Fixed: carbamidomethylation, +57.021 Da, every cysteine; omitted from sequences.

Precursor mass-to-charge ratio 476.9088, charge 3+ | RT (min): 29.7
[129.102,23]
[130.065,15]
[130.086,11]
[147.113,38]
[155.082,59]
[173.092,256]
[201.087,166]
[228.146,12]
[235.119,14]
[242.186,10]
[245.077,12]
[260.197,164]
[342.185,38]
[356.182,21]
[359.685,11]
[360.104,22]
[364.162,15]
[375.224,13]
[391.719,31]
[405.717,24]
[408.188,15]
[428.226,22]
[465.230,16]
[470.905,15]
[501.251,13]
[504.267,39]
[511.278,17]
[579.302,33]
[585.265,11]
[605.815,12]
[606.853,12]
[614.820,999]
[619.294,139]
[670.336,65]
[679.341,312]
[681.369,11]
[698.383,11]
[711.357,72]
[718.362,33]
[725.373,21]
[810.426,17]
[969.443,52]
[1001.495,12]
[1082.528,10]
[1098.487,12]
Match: AEARPWVDEDLK (prob. 99%)
Modified residues: none; Elemental formula: C63H97N17O21; Theoretical neutral mass: 1427.7045 Da; Precursor mass error: +0.1 ppm; Neutral mass: 1427.705 Da; Stretches of unproven order: P5-W6
Identified fragments:
* 129.10 = y1-H2O
* 130.09 = y1-NH3
* 147.11 = y1
* 173.09 = a2
* 201.09 = b2
* 228.15 = int AR
* 242.19 = y2-H2O
* 245.08 = int DE
* 260.20 = y2
* 356.18 = b6²⁺
* 359.69 = y6²⁺
* 360.10 = int DED
* 375.22 = y3
* 405.72 = b7²⁺
* 428.23 = b4
* 470.91 = prec-H2O³⁺
* 501.25 = y8²⁺
* 504.27 = y4
* 511.28 = int ARPW
* 579.30 = y9²⁺
* 585.27 = b10²⁺
* 605.82 = y10-H2O²⁺
* 614.82 = y10²⁺
* 619.29 = y5
* 670.34 = y11-H2O²⁺
* 679.34 = y11²⁺
* 711.36 = b6
* 718.36 = y6
* 810.43 = b7
* 1001.50 = y8

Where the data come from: The method of fragmentation was HCD. No biological sample was used; the peptides were synthesised.